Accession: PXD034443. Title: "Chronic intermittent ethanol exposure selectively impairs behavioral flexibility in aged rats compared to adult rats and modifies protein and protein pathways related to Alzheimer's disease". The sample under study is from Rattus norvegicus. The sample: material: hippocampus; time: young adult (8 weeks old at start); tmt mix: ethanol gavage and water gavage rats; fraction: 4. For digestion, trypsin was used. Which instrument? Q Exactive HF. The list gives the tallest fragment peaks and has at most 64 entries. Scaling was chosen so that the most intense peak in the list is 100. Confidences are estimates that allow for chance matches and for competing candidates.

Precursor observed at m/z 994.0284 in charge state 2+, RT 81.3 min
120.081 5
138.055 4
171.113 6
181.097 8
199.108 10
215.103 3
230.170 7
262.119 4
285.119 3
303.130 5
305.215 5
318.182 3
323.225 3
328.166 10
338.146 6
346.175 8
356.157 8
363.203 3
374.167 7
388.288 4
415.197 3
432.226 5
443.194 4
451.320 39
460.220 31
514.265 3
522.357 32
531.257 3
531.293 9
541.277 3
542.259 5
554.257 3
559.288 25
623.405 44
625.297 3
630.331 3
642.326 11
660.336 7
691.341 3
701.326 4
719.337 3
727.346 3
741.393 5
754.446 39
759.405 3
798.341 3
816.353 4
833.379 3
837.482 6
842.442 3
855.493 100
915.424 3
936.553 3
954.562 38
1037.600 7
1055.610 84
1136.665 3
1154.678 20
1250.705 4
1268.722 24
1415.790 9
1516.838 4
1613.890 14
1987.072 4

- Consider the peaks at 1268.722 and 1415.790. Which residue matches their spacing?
  Subtraction gives 147.068, which matches the residue mass of phenylalanine (F) (147.068).

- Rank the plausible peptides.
  STGGAPTFNVTVTMTAK[TMTpro]
P(correct): 99%

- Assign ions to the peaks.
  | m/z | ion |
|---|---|
| 120.08 | F immonium |
| 171.11 | internal-PT-CO |
| 181.10 | internal-PT-H2O |
| 199.11 | internal-PT |
| 262.12 | internal-FN |
| 285.12 | b4-H2O |
| 303.13 | b4 |
| 305.22 | whole tag |
| 346.18 | a5 |
| 356.16 | b5-H2O |
| 374.17 | b5 |
| 451.32 | y1 |
| 460.22 | internal-PTFN |
| 522.36 | y2 |
| 554.26 | b7-H2O |
| 559.29 | internal-PTFNV |
| 623.41 | y3 |
| 660.34 | internal-PTFNVT |
| 691.34 | a8 |
| 701.33 | b8-H2O |
| 719.34 | b8 |
| 754.45 | y4 |
| 816.35 | b9-NH3 |
| 833.38 | b9 |
| 837.48 | y5-H2O |
| 855.49 | y5 |
| 915.42 | b10-NH3 |
| 936.55 | y6-H2O |
| 954.56 | y6 |
| 1037.60 | y7-H2O |
| 1055.61 | y7 |
| 1136.67 | y8-H2O |
| 1154.68 | y8 |
| 1250.71 | y9-H2O |
| 1268.72 | y9 |
| 1415.79 | y10 |
| 1516.84 | y11 |
| 1613.89 | y12 |

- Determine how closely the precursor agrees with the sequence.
  Compared with the calculated m/z (994.0281), the error amounts to +0.3 ppm.

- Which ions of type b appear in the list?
  b4, b5, b8 and b9.